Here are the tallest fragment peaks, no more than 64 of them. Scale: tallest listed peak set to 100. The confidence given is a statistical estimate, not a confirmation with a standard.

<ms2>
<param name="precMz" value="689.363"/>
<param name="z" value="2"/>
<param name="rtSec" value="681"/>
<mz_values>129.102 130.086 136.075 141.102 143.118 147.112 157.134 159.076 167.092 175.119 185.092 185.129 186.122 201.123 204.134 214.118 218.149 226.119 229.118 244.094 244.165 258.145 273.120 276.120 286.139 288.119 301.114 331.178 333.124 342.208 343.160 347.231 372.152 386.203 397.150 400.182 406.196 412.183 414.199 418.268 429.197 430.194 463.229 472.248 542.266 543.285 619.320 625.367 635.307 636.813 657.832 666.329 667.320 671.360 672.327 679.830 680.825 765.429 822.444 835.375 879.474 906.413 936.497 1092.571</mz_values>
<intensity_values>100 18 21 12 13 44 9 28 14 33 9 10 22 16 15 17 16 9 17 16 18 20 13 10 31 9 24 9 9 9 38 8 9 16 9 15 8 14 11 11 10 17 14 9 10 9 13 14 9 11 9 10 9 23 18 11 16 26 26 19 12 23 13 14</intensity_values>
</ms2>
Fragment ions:
m/z 147.112: y1 +K
m/z 765.429: y7
m/z 879.474: y8 +N
m/z 1092.571: y10 +NV
m/z 286.139: b2 +[Carbamidomethyl]-VE
m/z 400.182: b3 +N
m/z 130.086: y1-17
m/z 129.102: a1
m/z 258.145: a2
m/z 343.160: int ENV
m/z 619.320: int PGHEVV
Best match: [Carbamidomethyl]-VENVNPGHEVVK
Estimated probability: 25%
Lower-ranked matches: VE[Carbamidomethyl]NVNPGHEVVK 10%
Positional isomers that this scan does not fully resolve.

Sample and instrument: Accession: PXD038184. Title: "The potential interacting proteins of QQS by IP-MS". The sample was obtained from Arabidopsis thaliana. Sample details: material: anthers; time: flower stage 12-15; extract: immunoprecipitate. The sample was digested using trypsin. Precursors were fragmented using HCD; instrument: LTQ.